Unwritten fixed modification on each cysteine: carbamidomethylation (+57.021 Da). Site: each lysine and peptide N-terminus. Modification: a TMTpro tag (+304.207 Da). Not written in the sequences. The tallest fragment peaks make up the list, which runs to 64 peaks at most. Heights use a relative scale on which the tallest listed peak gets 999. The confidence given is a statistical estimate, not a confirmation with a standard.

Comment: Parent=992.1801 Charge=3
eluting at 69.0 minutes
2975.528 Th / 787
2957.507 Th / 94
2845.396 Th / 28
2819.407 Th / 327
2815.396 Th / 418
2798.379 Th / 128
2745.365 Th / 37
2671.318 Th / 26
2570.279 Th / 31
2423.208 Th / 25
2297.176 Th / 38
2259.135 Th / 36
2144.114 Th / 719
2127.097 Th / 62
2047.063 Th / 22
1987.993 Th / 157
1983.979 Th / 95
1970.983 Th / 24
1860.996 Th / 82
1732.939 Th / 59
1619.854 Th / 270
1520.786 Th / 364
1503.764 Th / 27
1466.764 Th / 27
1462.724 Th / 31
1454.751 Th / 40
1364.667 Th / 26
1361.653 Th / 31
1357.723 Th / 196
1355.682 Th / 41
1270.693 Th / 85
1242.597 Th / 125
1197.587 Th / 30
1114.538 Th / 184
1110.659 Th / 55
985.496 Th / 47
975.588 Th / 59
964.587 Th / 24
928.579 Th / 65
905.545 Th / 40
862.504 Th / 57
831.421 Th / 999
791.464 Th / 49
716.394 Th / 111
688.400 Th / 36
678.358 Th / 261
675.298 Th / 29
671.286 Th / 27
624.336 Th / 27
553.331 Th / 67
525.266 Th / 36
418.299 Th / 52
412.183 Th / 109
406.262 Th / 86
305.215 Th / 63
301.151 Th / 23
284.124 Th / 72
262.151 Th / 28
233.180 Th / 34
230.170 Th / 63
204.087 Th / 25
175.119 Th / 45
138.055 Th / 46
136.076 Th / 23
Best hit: TFYDPGEQIVYSCKPGYVSR - 99%
PTMs: only the fixed ones
Chemical formula: C123[13C]14H206N28[15N]4O39S
Monoisotopic mass: 2973.5192 Da
Error: -0.2 ppm
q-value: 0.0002
Taxon: Rattus norvegicus
Observed mass: 2973.518 Da
Order not shown by the fragments: P15-V18
Fragment annotation:
imm. Y	136.08
y(1)	175.12
y(2)	262.15
internal-PGE	284.12
intact tag	305.22
b(1)	406.26
internal-PGEQ	412.18
internal-PGEQI	525.27
b(2)	553.33
internal-PGEQIV	624.34
y(6)	678.36
a(3)	688.40
b(3)	716.39
b(4)	831.42
b(6)	985.50
y(7)	1110.66
b(7)	1114.54
b(8)	1242.60
y(8)	1270.69
b(9)	1355.68
y(9)	1357.72
b(10)	1454.75
y(10)-NH3	1503.76
y(10)	1520.79
y(11)	1619.85
y(12)	1732.94
y(13)	1861.00
y(15)	2047.06
y(16)-NH3	2127.10
y(16)	2144.11
y(17)	2259.14
b(14)	2297.18

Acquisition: Derived from Rattus norvegicus. Sample details: material: hippocampus; time: aged (70 weeks old at start); tmt mix: ethanol gavage and water gavage rats; fraction: 7. The peptides result from digestion with trypsin. Spectra were acquired on Q Exactive HF.